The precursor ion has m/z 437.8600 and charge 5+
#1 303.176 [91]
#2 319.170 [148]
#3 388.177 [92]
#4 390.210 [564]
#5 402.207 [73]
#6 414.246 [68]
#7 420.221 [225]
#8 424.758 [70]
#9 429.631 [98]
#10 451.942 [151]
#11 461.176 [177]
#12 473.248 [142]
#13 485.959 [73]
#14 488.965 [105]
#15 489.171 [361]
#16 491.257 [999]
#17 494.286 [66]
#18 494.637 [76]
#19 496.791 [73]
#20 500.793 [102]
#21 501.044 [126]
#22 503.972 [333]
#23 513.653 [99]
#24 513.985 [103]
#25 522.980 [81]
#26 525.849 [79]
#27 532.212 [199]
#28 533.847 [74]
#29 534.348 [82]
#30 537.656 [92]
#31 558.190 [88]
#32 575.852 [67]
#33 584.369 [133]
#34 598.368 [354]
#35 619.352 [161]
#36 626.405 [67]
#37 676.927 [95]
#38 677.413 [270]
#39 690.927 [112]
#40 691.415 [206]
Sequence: GKIERAKLRAKEWKTSGRA
P(correct): 0.90
Calculated mass: 2184.2604 Da; Source protein: Acyl-coenzyme A synthetase ACSM2, mitochondrial (Acsm2, Q8K0L3); Position in protein: 557-575; Organism: Mus musculus; Residues whose order the peaks leave open: G1-K11, G17-A19
Annotation:
y3 +GRA	303.176
y4 +S	390.210
y5 +T	491.257
y6 +K	619.352
b11++	626.405
b12++ +E	690.927
b13+++ +W	522.980
y5-H2O	473.248
internal TSGR	402.207

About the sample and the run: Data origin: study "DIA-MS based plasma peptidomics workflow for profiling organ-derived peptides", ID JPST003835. Sampled organism(s): Mus musculus. Experimental condition: material: kidney; extract: endogenous peptide extract. Sample preparation did not include digestion with a protease. Acquired on timsTOF HT.